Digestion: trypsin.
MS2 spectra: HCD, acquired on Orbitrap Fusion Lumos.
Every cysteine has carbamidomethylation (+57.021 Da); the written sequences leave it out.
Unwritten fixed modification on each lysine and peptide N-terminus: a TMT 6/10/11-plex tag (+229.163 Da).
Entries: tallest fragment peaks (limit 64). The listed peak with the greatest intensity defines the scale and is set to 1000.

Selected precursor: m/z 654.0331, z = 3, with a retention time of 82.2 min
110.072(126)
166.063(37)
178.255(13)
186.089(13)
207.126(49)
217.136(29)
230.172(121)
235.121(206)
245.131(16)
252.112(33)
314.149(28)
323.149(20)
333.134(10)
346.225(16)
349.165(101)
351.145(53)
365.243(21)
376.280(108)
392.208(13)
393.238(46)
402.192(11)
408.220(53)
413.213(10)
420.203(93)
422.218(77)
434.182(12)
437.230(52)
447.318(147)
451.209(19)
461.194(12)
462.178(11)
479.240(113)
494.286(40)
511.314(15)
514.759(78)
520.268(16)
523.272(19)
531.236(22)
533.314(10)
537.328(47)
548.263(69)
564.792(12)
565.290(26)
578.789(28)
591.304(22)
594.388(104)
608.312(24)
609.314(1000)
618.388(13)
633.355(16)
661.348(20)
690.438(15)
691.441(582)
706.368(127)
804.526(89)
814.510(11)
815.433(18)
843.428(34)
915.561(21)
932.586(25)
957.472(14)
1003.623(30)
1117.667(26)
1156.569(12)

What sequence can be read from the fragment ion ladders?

The precursor appears at m/z 654.0331 with charge 3+; its neutral mass is 1959.077 Da.

y series read C-terminus first; origin at water plus a proton (19.018):
y1 376.280: +357.262 = K(+229.16)
y2 447.318: +71.038 = A
y3 594.388: +147.070 = F
y4 691.441: +97.053 = P
y5 804.526: +113.085 = L/I
y6 932.586: +128.060 = Q
y7 1003.623: +71.037 = A
y8 1117.667: +114.044 = N
Intact peptide (MH+) less the final y ion: 842.42 = a gap (residues unknown)

b-ion series, N-terminus onward, starting at 1.007 (a proton):
b1 393.238: +392.231 = Y with the terminal +229.16
b2 494.286: +101.048 = T
b3 609.314: +115.028 = D
b4 706.368: +97.054 = P
b5 843.428: +137.060 = H
b6 957.472: +114.044 = N
b8 1156.569: +199.097 = a mass that would fit A + Q

Matched peptide: YTDPHNAQLPFAK. Calculated mass: 1959.062 Da. Telling L from I takes more than these masses.

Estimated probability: 0.99
Fragment ions: 110.07: imm H, 186.09: NA internal, 207.13: PH-CO internal, 217.14: PF-CO internal, 230.17: tag ion, 235.12: PH internal, 245.13: PF internal, 252.11: HN internal, 314.15: NAQ internal, 323.15: HNA internal, 346.23: y4^2, 349.17: PHN internal, 365.24: a1, 376.28: y1, 393.24: b1, 413.21: b5-H2O^2, 420.20: PHNA internal, 422.22: b5^2, 447.32: y2, 451.21: HNAQ internal, 479.24: b6^2, 494.29: b2, 514.76: b7^2, 548.26: PHNAQ internal, 578.79: b8^2, 591.30: b3-H2O, 594.39: y3, 609.31: b3, 661.35: PHNAQL internal, 691.44: y4, 706.37: b4, 804.53: y5, 815.43: a5, 843.43: b5, 915.56: y6-NH3, 932.59: y6, 957.47: b6, 1003.62: y7, 1117.67: y8, 1156.57: b8